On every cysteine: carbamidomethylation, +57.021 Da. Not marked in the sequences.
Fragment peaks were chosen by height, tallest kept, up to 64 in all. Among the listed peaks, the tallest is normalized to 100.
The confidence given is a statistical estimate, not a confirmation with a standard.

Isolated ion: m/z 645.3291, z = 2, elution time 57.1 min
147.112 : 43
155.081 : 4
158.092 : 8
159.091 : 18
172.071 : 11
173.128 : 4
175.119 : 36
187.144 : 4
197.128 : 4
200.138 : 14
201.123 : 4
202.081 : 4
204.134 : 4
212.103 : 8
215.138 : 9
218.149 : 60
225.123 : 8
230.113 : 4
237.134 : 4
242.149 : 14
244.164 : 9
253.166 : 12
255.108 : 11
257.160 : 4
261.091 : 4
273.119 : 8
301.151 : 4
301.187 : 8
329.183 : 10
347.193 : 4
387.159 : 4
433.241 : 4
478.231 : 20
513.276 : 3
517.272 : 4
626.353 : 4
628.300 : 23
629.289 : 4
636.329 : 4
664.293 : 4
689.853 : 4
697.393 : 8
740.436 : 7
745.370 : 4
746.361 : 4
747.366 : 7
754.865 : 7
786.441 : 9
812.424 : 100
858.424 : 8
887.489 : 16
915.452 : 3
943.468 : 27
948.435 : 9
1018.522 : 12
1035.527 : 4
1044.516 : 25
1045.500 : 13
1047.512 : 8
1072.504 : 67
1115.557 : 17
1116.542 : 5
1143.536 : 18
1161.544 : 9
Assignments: y1 (147.11); y2 (218.15); y3 (347.19); y4 (478.23); y6 (664.29); b4 (513.28); b5 (626.35); b6 (697.39); b7 (812.42); b8 (943.47); b9 (1072.50); b10 (1143.54); y2-H2O (200.14); y2-NH3 (201.12); y3-H2O (329.18); b2-NH3 (253.17); a9 (1044.52); precursor-H2O 2+ (636.33); internal ME (261.09)
Best hit: LRENLADMEAK - 0.99
Elemental formula: C53H92N16O19S
Calculated monoisotopic mass: 1288.6445 Da
Matched intensity: 54%
Bond coverage: 7 of 10
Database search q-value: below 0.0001
Organism: Homo sapiens
Precursor neutral mass: 1288.644 Da
Order not shown by the fragments: L1-N4

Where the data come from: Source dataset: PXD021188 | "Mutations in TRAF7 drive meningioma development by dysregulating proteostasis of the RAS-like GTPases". The biological material was derived from Homo sapiens. The protease used was trypsin. Mass spectrometer used: Q Exactive HF.